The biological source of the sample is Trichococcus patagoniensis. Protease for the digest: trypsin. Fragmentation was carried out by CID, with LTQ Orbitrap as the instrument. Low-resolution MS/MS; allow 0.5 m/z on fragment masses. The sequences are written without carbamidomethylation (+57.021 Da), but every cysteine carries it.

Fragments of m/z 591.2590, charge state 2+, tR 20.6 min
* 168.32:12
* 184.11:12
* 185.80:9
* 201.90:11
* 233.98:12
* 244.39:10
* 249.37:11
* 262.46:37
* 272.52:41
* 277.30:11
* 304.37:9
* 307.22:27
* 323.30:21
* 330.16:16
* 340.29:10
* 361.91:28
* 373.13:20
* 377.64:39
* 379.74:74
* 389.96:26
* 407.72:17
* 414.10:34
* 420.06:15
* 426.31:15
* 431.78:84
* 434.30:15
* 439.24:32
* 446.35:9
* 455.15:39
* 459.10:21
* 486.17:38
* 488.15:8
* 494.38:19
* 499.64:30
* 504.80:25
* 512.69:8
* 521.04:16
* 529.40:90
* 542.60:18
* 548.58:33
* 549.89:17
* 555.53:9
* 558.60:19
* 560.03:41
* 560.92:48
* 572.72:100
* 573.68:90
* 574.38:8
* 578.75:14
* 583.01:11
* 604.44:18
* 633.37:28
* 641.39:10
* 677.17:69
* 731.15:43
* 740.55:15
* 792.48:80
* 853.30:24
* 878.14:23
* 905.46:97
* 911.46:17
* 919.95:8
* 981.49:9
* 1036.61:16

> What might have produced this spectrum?
FELDENGDSR
Est. probability: 0.99

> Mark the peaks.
[(262.46, "y2 +SR"), (434.30, "y4 +GD"), (548.58, "y5 +N"), (677.17, "y6 +E"), (792.48, "y7 +D"), (905.46, "y8 +L"), (277.30, "b2 +FE"), (488.15, "b4-NH3"), (249.37, "a2")]